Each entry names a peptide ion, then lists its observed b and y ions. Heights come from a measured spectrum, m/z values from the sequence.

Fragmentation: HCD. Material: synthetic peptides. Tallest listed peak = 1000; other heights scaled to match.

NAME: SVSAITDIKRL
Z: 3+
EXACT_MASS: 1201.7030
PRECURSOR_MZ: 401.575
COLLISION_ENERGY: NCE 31
#ProductMz,Int.,Ion
132.102,72,y1
187.108,161,b2
265.195,80,y4++
288.203,149,y2
373.232,243,y6++
416.298,204,y3
429.774,145,y7++
465.293,72,y8++
508.809,115,y9++
529.382,270,y4
644.409,426,y5
745.457,1000,y6
858.541,258,y7

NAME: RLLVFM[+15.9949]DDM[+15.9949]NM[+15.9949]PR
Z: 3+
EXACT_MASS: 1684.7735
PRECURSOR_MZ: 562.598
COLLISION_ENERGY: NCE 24
#ProductMz,Int.,Ion
175.119,32,y1
267.129,12,y4++
270.192,34,b2
272.172,571,y2
315.210,79,b5++
340.646,80,y5++
383.277,231,b3
388.728,270,b6++
398.160,110,y6++
419.207,149,y3
446.241,15,b7++
455.673,92,y7++
482.345,1000,b4
503.755,76,b8++
529.191,155,y8++
533.250,338,y4
577.273,63,b9++
602.725,214,y9++
629.413,919,b5
634.294,93,b10++
652.259,11,y10++
680.285,286,y5
707.812,192,b11++
708.801,47,y11++
776.449,169,b6
795.312,192,y6
891.476,110,b7
910.339,527,y7
1006.503,96,b8
1057.375,79,y8
1204.443,14,y9

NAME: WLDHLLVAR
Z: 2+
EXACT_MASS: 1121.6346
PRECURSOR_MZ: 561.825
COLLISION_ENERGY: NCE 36
#ProductMz,Int.,Ion
175.119,477,y1
246.156,50,y2
300.171,35,b2
345.224,155,y3
354.729,317,y6++
412.243,107,y7++
458.309,533,y4
468.785,114,y8++
571.393,570,y5
665.341,29,b5
708.452,501,y6
823.478,1000,y7
936.562,229,y8

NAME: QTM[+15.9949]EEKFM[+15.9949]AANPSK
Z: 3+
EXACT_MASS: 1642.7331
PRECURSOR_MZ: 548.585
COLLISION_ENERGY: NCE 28
#ProductMz,Int.,Ion
147.113,576,y1
230.114,169,b2
331.198,574,y3
441.213,336,y8++
445.241,189,y4
505.260,777,y9++
516.278,343,y5
569.782,652,y10++
587.315,862,y6
634.303,1000,y11++
657.279,182,b11++
707.821,787,y12++
734.350,335,y7
749.321,136,b13++
758.345,399,y13++
881.419,209,y8

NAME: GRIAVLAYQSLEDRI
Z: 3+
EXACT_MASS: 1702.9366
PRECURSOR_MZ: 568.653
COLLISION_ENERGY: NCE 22
#ProductMz,Int.,Ion
132.102,77,y1
288.203,39,y2
305.705,43,b6++
323.182,42,y5++
341.224,200,b7++
366.698,90,y6++
403.230,144,y3
422.756,324,b8++
430.727,148,y7++
486.785,155,b9++
497.319,142,b5
512.259,179,y8++
530.301,178,b10++
532.273,508,y4
547.777,21,y9++
610.404,290,b6
645.357,307,y5
681.441,931,b7
732.389,1000,y6
786.928,144,b14++
844.504,283,b8
860.447,336,y7
972.562,75,b9
1023.511,80,y8
1059.595,43,b10

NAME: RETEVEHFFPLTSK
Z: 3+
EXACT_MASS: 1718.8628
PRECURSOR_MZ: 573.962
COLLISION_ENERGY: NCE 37
#ProductMz,Int.,Ion
147.113,165,y1
234.145,200,y2
273.168,6,y5++
286.151,8,b2
335.193,189,y3
387.199,24,b3
441.209,1000,b7++
448.277,41,y4
488.766,43,y8++
514.743,489,b8++
516.241,245,b4
545.329,309,y5
588.278,320,b9++
615.310,172,b5
636.804,35,b10++
692.398,143,y6
744.352,894,b6
839.466,83,y7
881.411,185,b7
976.525,21,y8
1028.480,53,b8
1175.548,95,b9

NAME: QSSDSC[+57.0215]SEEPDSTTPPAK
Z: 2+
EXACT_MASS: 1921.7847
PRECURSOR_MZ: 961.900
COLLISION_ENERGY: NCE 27
#ProductMz,Int.,Ion
147.113,38,y1
216.098,65,b2
303.130,16,b3
315.203,67,y3
412.255,912,y4
418.157,65,b4
505.189,69,b5
513.303,121,y5
614.351,40,y6
665.220,41,b6
701.383,101,y7
709.809,35,y13++
752.252,30,b7
753.325,16,y14++
816.410,18,y8
854.354,45,y16++
881.294,74,b8
897.870,26,y17++
913.463,1000,y9
1010.337,218,b9
1042.505,315,y10
1171.548,129,y11
1222.417,22,b11
1258.580,209,y12
1410.496,13,b13
1418.610,69,y13
1505.642,48,y14
1511.544,73,b14
1620.669,17,y15

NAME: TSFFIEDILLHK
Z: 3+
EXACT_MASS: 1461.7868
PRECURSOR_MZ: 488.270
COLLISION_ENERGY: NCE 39
#ProductMz,Int.,Ion
147.113,352,y1
189.087,240,b2
284.172,1000,y2
336.155,234,b3
397.256,373,y3
483.224,137,b4
510.340,311,y4
623.424,151,y5
738.451,329,y6
867.493,490,y7
980.578,248,y8

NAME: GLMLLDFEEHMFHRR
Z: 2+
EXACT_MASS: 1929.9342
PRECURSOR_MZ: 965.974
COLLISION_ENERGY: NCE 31
#ProductMz,Int.,Ion
171.113,272,b2
175.119,1000,y1
302.153,847,b3
415.237,259,b4
506.748,179,y7++
615.347,73,y4
644.804,423,y9++
746.388,79,y5
883.447,88,y6

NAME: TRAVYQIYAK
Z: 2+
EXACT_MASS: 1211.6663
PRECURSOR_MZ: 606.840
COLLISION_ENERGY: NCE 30
#ProductMz,Int.,Ion
147.113,439,y1
218.150,526,y2
258.156,54,b2
360.195,298,b6++
381.213,387,y3
416.737,190,b7++
428.262,82,b4
494.297,95,y4
498.269,65,b8++
533.788,8,b9++
556.317,11,y9++
591.325,114,b5
622.356,32,y5
719.383,617,b6
785.419,72,y6
832.468,1000,b7
884.488,29,y7
955.525,128,y8
995.531,584,b8
1066.568,474,b9

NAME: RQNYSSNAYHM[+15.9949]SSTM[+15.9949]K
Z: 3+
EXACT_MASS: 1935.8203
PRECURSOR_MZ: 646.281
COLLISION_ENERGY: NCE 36
#ProductMz,Int.,Ion
147.113,291,y1
281.640,25,b4++
294.148,114,y2
325.156,105,b5++
399.210,181,b3
425.694,61,b7++
427.181,117,y7++
461.212,276,b8++
482.228,33,y4
508.712,22,y8++
562.273,272,b4
569.260,177,y5
611.273,493,b10++
644.768,21,y11++
649.305,199,b5
684.791,173,b11++
716.295,112,y6
728.307,174,b12++
736.337,285,b6
771.823,37,b13++
850.380,607,b7
853.354,172,y7
921.417,880,b8
1084.481,1000,b9
1221.540,86,b10

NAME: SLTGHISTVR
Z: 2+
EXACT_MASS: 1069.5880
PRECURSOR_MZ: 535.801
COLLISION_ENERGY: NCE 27
#ProductMz,Int.,Ion
175.119,327,y1
201.123,291,b2
302.171,91,b3
356.709,344,y6++
375.235,71,y3
385.219,303,y7++
435.743,1000,y8++
462.267,436,y4
492.285,112,y9++
496.251,248,b5
575.351,426,y5
609.336,189,b6
712.410,153,y6
769.432,449,y7
870.479,681,y8